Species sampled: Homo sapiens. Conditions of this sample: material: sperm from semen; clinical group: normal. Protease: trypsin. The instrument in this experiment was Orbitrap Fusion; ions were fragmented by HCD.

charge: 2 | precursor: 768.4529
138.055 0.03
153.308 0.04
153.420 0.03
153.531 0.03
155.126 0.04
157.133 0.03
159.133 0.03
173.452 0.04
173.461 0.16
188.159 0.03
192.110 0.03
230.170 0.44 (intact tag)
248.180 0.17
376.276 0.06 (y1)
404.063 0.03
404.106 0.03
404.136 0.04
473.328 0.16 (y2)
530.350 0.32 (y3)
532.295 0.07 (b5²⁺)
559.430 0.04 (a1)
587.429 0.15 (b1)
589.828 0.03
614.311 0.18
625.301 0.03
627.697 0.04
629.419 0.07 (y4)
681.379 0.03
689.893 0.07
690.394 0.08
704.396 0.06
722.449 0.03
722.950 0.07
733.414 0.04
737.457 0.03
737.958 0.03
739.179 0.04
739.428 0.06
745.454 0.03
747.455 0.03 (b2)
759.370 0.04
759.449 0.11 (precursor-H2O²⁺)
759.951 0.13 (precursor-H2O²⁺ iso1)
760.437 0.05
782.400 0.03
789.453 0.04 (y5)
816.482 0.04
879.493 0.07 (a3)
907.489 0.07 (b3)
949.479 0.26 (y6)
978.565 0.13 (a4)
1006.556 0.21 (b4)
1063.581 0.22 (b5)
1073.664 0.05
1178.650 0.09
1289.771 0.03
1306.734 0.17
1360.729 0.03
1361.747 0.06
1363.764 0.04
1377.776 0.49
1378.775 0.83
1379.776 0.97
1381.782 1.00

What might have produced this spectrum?
[TMT6plex]-K[TMT6plex]C[Carbamidomethyl]C[Carbamidomethyl]VGPK[TMT6plex] (0.99)